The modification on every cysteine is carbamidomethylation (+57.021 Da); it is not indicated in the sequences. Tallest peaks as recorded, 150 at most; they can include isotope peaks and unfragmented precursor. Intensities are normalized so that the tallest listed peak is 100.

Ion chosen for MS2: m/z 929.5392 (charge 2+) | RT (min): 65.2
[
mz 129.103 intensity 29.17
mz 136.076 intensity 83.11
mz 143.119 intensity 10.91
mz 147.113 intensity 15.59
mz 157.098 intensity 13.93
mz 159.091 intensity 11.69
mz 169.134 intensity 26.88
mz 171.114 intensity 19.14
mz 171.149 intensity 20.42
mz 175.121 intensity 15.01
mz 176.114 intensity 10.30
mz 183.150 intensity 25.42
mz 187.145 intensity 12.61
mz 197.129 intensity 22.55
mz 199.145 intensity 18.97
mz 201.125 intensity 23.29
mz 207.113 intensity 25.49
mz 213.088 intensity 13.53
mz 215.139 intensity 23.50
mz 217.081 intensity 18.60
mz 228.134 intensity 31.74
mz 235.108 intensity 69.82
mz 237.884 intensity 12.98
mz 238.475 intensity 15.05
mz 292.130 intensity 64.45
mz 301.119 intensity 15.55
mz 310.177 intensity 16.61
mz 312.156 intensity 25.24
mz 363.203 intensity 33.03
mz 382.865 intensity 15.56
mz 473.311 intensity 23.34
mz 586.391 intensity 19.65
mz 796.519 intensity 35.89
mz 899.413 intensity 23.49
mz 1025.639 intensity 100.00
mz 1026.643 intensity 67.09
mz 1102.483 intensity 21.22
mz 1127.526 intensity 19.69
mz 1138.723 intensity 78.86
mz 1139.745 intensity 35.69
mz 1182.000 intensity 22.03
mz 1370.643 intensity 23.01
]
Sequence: YAGVDTLLGATPLLGAVVK
Match confidence: 0.90
Alternatives: -
Calculated mass: 1857.0612 Da
Intensity explained: 64%
Backbone bonds with an ion: 7 of 18
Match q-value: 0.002
Observed mass: 1857.064 Da
Fragment matches: y1 147.113, y5 473.311, y6 586.391, y11 1025.639, y12 1138.723, b2 235.108, b3 292.130, y1-H2O 129.103, a2 207.113, internal LG-CO 143.119, internal GV 157.098, internal LG 171.114, internal VV-CO 171.149, internal TL-CO 187.145, internal TL-H2O 197.129, internal VV 199.145, internal TL 215.139, internal DT 217.081, internal AGV 228.134, immonium Y 136.076, y11 iso1 1026.643

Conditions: Conditions of this sample: organism: Mus musculus; material: feces. Digestion protease: trypsin. Acquisition instrument: Q Exactive.